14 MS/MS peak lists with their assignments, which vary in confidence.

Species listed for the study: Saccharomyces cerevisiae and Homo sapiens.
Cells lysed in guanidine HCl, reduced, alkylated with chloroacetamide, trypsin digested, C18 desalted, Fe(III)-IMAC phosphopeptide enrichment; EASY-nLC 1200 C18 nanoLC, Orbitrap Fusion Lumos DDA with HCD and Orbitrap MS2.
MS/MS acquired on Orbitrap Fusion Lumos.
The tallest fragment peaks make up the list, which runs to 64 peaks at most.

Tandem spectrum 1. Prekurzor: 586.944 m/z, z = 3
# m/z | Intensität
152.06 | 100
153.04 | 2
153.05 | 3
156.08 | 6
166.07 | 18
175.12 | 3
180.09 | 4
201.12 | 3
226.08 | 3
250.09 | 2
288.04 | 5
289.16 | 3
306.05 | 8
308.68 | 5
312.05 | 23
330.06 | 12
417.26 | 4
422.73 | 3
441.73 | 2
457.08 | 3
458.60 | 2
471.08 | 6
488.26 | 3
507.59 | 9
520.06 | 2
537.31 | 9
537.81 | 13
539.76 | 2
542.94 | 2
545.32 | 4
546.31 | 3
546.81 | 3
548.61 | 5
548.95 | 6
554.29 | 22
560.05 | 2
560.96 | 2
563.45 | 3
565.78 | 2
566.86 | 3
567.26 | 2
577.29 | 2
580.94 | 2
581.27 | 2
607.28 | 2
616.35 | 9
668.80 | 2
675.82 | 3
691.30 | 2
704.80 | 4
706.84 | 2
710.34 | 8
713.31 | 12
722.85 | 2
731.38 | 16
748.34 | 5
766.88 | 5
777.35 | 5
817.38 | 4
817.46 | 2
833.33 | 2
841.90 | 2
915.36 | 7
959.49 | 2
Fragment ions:
* 175.12 = y1+
* 289.16 = y2+
* 417.26 = y3+
* 545.32 = y4+
* 616.35 = y5+
* 308.68 = y5++
* 731.38 = y6+
* 422.73 = y7++
* 959.49 = y8+
* 565.78 = y10++
* 675.82 = y12++
* 915.36 = b8+
* 710.34 = y13-H3PO4++
* 766.88 = y14-H3PO4++
* 817.38 = b8-H3PO4+
* 554.29 = prec-H3PO4+++
* 580.94 = prec-H2O+++
* 581.27 = prec-NH3+++
* 546.31 = y4+ isotope
Interpretation: KIS[Phospho]GYGNDLDAQKNR [secure]
Explained intensity: 26%

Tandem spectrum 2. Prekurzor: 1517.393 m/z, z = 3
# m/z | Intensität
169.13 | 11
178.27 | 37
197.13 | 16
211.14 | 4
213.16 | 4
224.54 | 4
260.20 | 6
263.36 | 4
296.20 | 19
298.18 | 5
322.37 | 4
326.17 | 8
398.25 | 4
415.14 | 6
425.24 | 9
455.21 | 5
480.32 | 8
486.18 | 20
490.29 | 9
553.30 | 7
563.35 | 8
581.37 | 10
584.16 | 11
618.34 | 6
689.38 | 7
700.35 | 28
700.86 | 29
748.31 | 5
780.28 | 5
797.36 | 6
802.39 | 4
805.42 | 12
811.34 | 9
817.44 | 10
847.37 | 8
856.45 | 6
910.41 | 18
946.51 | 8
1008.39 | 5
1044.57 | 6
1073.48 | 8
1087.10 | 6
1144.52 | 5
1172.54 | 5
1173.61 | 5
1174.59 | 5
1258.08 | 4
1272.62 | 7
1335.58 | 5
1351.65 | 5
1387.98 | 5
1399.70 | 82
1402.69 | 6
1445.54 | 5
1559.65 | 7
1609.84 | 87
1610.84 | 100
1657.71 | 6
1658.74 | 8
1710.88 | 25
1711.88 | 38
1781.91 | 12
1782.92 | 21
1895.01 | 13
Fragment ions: nothing assigned
Interpretation: no peptide assigned

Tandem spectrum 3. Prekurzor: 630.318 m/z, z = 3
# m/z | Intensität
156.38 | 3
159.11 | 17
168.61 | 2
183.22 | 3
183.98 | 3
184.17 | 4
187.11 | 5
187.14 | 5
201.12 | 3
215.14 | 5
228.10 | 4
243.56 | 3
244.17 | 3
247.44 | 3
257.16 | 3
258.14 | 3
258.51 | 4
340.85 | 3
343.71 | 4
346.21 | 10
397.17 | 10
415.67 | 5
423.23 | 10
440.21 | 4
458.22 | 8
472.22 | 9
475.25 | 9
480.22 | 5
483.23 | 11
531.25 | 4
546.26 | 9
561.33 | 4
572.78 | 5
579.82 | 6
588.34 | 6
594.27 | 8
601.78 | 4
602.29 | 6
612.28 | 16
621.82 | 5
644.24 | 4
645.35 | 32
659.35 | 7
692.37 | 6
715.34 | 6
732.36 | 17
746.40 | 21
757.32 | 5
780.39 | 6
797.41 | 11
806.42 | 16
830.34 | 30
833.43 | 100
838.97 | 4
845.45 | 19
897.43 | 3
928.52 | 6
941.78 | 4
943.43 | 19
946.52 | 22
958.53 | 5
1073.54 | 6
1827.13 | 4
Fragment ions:
* 346.21 = y3+
* 475.25 = y4+
* 588.34 = y5+
* 645.35 = y6+
* 746.40 = y7+
* 833.43 = y8+
* 946.52 = y9+
* 187.11 = b2+
* 830.34 = b7+
* 415.67 = b7++
* 943.43 = b8+
* 472.22 = b8++
* 257.16 = y2-H2O+
* 258.14 = y2-NH3+
* 458.22 = y4-NH3+
* 732.36 = b7-H3PO4+
* 845.45 = b8-H3PO4+
* 423.23 = b8-H3PO4++
* 958.53 = b9-H3PO4+
* 159.11 = a2+
* 201.12 = int LS
Interpretation: SVKS[Phospho]AYNLLSTGLEAQK [probable]; alternatively S[Phospho]VKSAYNLLSTGLEAQK [outside chance]
Explained intensity: 60%

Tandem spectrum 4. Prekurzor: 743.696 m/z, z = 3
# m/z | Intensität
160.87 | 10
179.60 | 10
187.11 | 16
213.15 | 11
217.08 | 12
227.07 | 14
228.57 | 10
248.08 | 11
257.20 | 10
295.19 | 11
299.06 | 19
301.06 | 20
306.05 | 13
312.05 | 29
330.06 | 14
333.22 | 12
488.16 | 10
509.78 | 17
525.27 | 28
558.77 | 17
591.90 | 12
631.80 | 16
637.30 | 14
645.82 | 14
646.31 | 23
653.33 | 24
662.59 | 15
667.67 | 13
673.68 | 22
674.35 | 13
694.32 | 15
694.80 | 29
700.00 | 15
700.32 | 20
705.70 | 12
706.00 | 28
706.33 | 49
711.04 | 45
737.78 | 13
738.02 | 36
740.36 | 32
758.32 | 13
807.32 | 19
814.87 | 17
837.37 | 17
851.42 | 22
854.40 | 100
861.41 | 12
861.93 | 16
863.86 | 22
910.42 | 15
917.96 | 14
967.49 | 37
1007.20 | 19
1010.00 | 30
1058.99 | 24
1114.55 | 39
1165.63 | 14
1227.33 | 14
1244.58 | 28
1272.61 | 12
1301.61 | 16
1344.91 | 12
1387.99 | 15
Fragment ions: nothing assigned
Interpretation: unknown

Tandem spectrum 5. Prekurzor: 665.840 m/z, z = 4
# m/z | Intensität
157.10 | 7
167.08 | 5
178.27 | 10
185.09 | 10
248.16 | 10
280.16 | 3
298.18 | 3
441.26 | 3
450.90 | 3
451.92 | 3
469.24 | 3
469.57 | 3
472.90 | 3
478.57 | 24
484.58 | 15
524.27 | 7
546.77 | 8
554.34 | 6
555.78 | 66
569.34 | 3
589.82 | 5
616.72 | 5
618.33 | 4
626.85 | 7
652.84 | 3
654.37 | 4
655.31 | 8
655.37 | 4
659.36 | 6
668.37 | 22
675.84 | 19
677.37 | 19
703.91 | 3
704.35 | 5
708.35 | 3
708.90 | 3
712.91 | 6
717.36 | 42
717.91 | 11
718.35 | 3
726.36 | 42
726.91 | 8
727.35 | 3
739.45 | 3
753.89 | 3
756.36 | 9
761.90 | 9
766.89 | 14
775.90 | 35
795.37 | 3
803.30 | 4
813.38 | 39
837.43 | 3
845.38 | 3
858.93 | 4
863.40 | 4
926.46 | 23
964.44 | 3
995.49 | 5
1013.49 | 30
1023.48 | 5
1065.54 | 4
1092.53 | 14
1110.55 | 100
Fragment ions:
* 248.16 = y2+
* 524.27 = y4+
* 655.31 = y5+
* 756.36 = y6+
* 813.38 = y7+
* 926.46 = y8+
* 1013.49 = y9+
* 1110.55 = y10+
* 555.78 = y10++
* 837.43 = b7+
* 1065.54 = b9+
* 589.82 = b10++
* 618.33 = b11++
* 675.84 = b12++
* 450.90 = b12+++
* 726.36 = b13++
* 484.58 = b13+++
* 775.90 = b14++
* 795.37 = y7-H2O+
* 995.49 = y9-H2O+
* 1092.53 = y10-H2O+
* 546.77 = y10-H2O++
* 441.26 = b4-H3PO4+
* 554.34 = b5-H3PO4+
* 739.45 = b7-H3PO4+
* 569.34 = b11-H3PO4++
* 626.85 = b12-H3PO4++
* 677.37 = b13-H3PO4++
* 717.36 = b13-H2O++
* 726.91 = b14-H3PO4++
* 766.89 = b14-H2O++
* 858.93 = b16-H2O++
* 157.10 = int PS-CO
* 167.08 = int PS-H2O
* 185.09 = int PS
* 280.16 = int TVP-H2O
* 298.18 = int TVP
Interpretation: RKS[Phospho]SIGKIDLGDTVPSLGTMFETK [uncertain]; alternatively RKSS[Phospho]IGKIDLGDTVPSLGTMFETK [uncertain]

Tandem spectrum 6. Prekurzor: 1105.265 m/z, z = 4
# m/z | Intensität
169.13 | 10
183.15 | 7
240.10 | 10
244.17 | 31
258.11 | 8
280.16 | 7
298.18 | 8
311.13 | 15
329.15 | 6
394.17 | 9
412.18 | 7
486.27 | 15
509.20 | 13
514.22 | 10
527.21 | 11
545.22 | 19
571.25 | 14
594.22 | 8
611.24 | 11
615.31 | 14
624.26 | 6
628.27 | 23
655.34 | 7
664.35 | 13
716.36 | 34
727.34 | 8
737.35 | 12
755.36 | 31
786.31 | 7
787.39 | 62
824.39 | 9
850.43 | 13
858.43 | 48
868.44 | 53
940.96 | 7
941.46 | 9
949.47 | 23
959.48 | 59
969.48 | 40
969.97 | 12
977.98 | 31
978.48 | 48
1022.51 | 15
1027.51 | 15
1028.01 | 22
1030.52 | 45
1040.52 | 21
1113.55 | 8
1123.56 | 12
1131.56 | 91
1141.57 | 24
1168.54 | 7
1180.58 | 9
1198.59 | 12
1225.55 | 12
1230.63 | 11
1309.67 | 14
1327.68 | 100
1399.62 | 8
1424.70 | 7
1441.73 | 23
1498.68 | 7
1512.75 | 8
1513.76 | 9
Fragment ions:
* 244.17 = y2+
* 486.27 = y4+
* 615.31 = y5+
* 716.36 = y6+
* 787.39 = y7+
* 858.43 = y8+
* 959.48 = y9+
* 1030.52 = y10+
* 1131.56 = y11+
* 1230.63 = y12+
* 1327.68 = y13+
* 664.35 = y13++
* 1441.73 = y14+
* 1512.75 = y15+
* 949.47 = y19++
* 977.98 = y20++
* 1027.51 = y21++
* 258.11 = b2+
* 329.15 = b3+
* 545.22 = b5+
* 755.36 = b7+
* 868.44 = b8+
* 969.48 = b9+
* 1040.52 = b10+
* 1141.57 = b11+
* 1198.59 = b12+
* 941.46 = y9-H2O+
* 1113.55 = y11-H2O+
* 1309.67 = y13-H2O+
* 655.34 = y13-H2O++
* 240.10 = b2-H2O+
* 311.13 = b3-H2O+
* 412.18 = b4-H2O+
* 527.21 = b5-H2O+
* 624.26 = b6-H2O+
* 737.35 = b7-H2O+
* 850.43 = b8-H2O+
* 1022.51 = b10-H2O+
* 1123.56 = b11-H2O+
* 1180.58 = b12-H2O+
* 280.16 = int PVT-H2O
* 298.18 = int PVT
* 571.25 = int PSSNAN
* 978.48 = y20++ isotope
* 1028.01 = y21++ isotope
* 1513.76 = y15+ isotope
Interpretation: EQATDPILTATGPEDMQQS[Phospho]ASIVGPSSNANPVTATAATENQPK [uncertain]; alternatively EQATDPILTATGPEDMQQSAS[Phospho]IVGPSSNANPVTATAATENQPK [uncertain]

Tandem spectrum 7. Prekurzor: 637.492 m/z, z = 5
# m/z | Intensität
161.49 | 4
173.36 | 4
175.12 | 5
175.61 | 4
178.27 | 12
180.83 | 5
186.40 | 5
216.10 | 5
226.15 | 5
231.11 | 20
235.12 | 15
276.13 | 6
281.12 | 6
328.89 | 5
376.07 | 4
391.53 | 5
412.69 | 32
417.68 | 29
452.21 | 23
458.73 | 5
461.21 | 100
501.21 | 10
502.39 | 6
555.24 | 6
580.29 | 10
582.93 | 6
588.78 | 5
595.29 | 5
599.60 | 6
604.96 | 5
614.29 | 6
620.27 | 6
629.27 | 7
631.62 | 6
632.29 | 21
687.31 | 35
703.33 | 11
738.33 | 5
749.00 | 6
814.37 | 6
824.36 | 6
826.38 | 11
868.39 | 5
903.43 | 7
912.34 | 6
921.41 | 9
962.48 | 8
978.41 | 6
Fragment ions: nothing assigned
Interpretation: no peptide assigned

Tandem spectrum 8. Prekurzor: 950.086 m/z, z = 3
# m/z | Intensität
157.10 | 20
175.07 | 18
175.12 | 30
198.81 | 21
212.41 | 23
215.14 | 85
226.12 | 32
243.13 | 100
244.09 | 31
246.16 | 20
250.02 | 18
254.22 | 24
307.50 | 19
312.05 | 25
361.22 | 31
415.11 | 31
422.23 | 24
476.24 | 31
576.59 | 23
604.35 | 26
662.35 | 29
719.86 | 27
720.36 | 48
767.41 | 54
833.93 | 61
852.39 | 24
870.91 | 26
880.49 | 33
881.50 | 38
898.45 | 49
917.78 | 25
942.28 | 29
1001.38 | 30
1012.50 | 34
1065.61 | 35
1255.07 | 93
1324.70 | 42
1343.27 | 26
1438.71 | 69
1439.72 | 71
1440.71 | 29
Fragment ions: nothing assigned
Interpretation: not identified

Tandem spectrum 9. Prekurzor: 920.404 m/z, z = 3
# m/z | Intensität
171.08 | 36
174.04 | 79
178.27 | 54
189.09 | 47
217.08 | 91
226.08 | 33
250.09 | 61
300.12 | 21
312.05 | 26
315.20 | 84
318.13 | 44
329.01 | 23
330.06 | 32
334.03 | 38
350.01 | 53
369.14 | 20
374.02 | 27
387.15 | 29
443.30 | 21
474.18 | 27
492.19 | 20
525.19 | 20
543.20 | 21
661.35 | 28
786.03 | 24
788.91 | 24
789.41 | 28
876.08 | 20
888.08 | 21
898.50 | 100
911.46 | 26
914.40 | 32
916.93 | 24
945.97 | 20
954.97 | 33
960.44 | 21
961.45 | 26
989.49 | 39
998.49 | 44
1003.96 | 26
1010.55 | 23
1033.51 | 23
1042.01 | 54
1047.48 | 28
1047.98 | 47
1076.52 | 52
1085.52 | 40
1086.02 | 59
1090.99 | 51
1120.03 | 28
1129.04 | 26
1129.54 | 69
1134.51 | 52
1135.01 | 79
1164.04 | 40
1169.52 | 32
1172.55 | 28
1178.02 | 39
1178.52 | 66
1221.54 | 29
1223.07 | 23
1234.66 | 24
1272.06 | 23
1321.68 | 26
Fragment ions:
* 315.20 = y3+
* 443.30 = y4+
* 898.50 = y8+
* 1234.66 = y11+
* 1321.68 = y12+
* 661.35 = y12++
* 916.93 = y17++
* 960.44 = y18++
* 1003.96 = y19++
* 1047.48 = y20++
* 1090.99 = y21++
* 1134.51 = y22++
* 1178.02 = y23++
* 1221.54 = y24++
* 1272.06 = y25++
* 217.08 = b2+
* 318.13 = b3+
* 492.19 = b5+
* 788.91 = y15-H3PO4++
* 911.46 = y18-H3PO4++
* 954.97 = y19-H3PO4++
* 998.49 = y20-H3PO4++
* 1042.01 = y21-H3PO4++
* 1085.52 = y22-H3PO4++
* 1129.04 = y23-H3PO4++
* 1172.55 = y24-H3PO4++
* 1223.07 = y25-H3PO4++
* 300.12 = b3-H2O+
* 387.15 = b4-H2O+
* 474.18 = b5-H2O+
* 189.09 = a2+
* 914.40 = prec-H2O+++
* 789.41 = y15-H3PO4++ isotope
* 1047.98 = y20++ isotope
* 1086.02 = y22-H3PO4++ isotope
* 1135.01 = y22++ isotope
* 1178.52 = y23++ isotope
Interpretation: TDTSSSSSSSSASS[Phospho]VSAHQPTQEKPAK [uncertain]; alternatively TDTSSSSSSSSAS[Phospho]SVSAHQPTQEKPAK [outside chance]; alternatively TDTSSSSSSSS[Phospho]ASSVSAHQPTQEKPAK [outside chance]

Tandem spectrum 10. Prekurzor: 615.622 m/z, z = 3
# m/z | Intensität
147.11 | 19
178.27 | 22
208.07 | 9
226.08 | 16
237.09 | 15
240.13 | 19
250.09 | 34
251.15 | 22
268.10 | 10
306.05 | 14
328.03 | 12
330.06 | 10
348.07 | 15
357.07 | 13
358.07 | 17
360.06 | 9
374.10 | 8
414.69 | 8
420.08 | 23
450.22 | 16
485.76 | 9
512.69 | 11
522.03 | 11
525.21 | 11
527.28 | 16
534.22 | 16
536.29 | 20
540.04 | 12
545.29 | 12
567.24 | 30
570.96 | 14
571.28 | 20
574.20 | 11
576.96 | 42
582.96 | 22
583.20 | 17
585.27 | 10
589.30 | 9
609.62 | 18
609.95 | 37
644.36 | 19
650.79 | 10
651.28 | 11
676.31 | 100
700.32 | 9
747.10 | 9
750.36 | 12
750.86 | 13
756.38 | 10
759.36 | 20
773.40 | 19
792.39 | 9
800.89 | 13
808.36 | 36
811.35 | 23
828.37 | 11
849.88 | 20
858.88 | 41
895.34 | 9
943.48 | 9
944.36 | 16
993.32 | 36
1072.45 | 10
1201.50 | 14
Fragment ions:
* 147.11 = y1+
* 450.22 = y4+
* 676.31 = y6+
* 944.36 = y8+
* 1072.45 = y9+
* 1201.50 = y10+
* 650.79 = y11++
* 700.32 = y12++
* 808.36 = y14++
* 858.88 = y15++
* 545.29 = b5+
* 644.36 = b6+
* 773.40 = b7+
* 585.27 = b10++
* 849.88 = b15++
* 759.36 = y7-H2O+
* 527.28 = b5-H2O+
* 756.38 = b7-NH3+
* 485.76 = b9-H3PO4++
* 536.29 = b10-H3PO4++
* 800.89 = b15-H3PO4++
* 582.96 = prec-H3PO4+++
* 609.62 = prec-H2O+++
* 609.95 = prec-NH3+++
* 651.28 = y11++ isotope
Interpretation: KTSEVVEKS[Phospho]TPESSEK [uncertain]; alternatively KTSEVVEKST[Phospho]PESSEK [uncertain]

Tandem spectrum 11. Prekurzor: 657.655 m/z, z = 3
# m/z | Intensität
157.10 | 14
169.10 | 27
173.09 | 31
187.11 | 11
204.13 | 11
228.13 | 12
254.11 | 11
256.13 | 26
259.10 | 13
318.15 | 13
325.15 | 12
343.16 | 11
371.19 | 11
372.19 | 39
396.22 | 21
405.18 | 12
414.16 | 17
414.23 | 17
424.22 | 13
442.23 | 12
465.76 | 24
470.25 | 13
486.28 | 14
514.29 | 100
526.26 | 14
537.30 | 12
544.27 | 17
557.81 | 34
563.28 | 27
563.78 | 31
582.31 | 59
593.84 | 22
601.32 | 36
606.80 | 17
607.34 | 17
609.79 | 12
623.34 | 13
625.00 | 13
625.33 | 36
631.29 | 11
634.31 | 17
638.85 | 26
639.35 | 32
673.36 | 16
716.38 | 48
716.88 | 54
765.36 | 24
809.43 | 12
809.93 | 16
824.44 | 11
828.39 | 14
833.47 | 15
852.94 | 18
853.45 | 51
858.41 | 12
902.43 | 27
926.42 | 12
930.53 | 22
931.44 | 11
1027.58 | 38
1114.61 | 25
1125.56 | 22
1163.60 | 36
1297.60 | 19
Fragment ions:
* 931.44 = y7+
* 1125.56 = y9+
* 563.28 = y9++
* 606.80 = y10++
* 765.36 = y13++
* 858.41 = y15++
* 169.10 = b2+
* 256.13 = b3+
* 343.16 = b4+
* 442.23 = b5+
* 486.28 = y4-H3PO4+
* 623.34 = y5-H3PO4+
* 833.47 = y7-H3PO4+
* 930.53 = y8-H3PO4+
* 465.76 = y8-H3PO4++
* 1027.58 = y9-H3PO4+
* 514.29 = y9-H3PO4++
* 1114.61 = y10-H3PO4+
* 557.81 = y10-H3PO4++
* 607.34 = y11-H3PO4++
* 716.38 = y13-H3PO4++
* 809.43 = y15-H3PO4++
* 852.94 = y16-H3PO4++
* 325.15 = b4-H2O+
* 424.22 = b5-H2O+
* 828.39 = b9-H2O+
* 228.13 = a3+
* 414.23 = a5+
* 625.00 = prec-H3PO4+++
* 187.11 = int SV
* 318.15 = int VSM
* 371.19 = int PSSV
* 405.18 = int SVSM
* 563.78 = y9++ isotope
* 716.88 = y13-H3PO4++ isotope
* 809.93 = y15-H3PO4++ isotope
Interpretation: APSSVSMVSPPPLHKNS[Phospho]R [secure]
Explained intensity: 56%

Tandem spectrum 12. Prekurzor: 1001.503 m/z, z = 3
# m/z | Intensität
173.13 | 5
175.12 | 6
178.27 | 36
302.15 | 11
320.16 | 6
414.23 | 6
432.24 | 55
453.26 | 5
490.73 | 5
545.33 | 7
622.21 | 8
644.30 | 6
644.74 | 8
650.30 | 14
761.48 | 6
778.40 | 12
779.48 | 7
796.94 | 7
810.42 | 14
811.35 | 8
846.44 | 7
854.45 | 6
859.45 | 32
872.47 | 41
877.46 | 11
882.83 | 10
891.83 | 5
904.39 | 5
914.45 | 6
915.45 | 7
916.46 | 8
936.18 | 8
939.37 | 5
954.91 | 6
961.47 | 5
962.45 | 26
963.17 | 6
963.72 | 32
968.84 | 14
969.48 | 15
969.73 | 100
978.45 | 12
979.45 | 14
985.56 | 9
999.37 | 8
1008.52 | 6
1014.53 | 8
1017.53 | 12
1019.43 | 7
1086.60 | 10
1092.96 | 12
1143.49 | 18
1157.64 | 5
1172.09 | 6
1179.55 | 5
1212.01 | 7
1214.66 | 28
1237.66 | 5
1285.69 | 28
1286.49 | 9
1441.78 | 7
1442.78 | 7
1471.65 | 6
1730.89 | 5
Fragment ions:
* 432.24 = y4+
* 545.33 = y5+
* 872.47 = y8+
* 985.56 = y9+
* 1086.60 = y10+
* 1157.64 = y11+
* 1214.66 = y12+
* 1285.69 = y13+
* 1441.78 = y15+
* 650.30 = b5+
* 778.40 = b6+
* 877.46 = b7+
* 414.23 = y4-H2O+
* 854.45 = y8-H2O+
* 1730.89 = y18-H3PO4+
* 1014.53 = y21-H3PO4++
* 453.26 = b4-H3PO4+
* 779.48 = b7-H3PO4+
* 859.45 = b7-H2O+
* 810.42 = b15-H3PO4++
* 968.84 = prec-H3PO4+++
* 320.16 = int YGV
* 1442.78 = y15+ isotope
Interpretation: RNS[Phospho]LVKVPTVGS[Phospho]YGVAGATLPETIPTSK [favoured]; alternatively RNS[Phospho]LVKVPT[Phospho]VGSYGVAGATLPETIPTSK [outside chance]

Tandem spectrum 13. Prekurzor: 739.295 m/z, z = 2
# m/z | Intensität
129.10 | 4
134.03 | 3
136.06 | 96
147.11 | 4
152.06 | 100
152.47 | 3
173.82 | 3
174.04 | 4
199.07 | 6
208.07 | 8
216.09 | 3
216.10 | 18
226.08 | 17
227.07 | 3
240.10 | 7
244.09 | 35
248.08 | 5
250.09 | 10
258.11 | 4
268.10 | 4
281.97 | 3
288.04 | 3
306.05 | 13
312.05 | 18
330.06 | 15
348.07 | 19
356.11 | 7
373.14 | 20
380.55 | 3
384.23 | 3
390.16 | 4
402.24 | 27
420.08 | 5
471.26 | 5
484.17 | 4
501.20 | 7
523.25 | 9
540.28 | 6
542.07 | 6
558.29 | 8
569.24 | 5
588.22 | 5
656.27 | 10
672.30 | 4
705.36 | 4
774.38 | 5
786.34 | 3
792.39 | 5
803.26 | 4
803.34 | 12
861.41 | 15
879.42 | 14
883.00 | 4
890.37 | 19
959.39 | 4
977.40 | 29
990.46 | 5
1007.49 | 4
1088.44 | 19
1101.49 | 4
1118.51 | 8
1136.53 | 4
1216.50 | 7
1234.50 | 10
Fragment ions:
* 147.11 = y1+
* 402.24 = y4+
* 569.24 = y5+
* 656.27 = y6+
* 803.34 = y7+
* 890.37 = y8+
* 977.40 = y9+
* 1234.50 = y11+
* 244.09 = b2+
* 373.14 = b3+
* 501.20 = b4+
* 588.22 = b5+
* 129.10 = y1-H2O+
* 384.23 = y4-H2O+
* 471.26 = y5-H3PO4+
* 558.29 = y6-H3PO4+
* 705.36 = y7-H3PO4+
* 792.39 = y8-H3PO4+
* 879.42 = y9-H3PO4+
* 959.39 = y9-H2O+
* 1007.49 = y10-H3PO4+
* 1088.44 = y10-NH3+
* 1136.53 = y11-H3PO4+
* 1216.50 = y11-H2O+
* 226.08 = b2-H2O+
* 227.07 = b2-NH3+
* 356.11 = b3-NH3+
* 484.17 = b4-NH3+
* 216.10 = a2+
* 240.10 = int EQ-H2O
* 258.11 = int EQ
Interpretation: NEEQSSFSS[Phospho]PSAK [secure]
Explained intensity: 45%

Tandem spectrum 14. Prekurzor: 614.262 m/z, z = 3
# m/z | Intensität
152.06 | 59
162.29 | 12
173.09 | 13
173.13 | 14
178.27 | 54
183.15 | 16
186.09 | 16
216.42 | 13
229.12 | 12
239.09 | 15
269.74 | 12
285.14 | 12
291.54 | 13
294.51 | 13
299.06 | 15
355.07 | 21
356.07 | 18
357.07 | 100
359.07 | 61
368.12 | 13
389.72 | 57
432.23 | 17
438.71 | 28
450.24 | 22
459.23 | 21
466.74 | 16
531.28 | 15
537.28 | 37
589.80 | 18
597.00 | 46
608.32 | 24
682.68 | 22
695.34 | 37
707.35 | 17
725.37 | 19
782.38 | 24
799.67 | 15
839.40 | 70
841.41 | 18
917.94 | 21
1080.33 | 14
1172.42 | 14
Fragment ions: nothing assigned
Interpretation: unassigned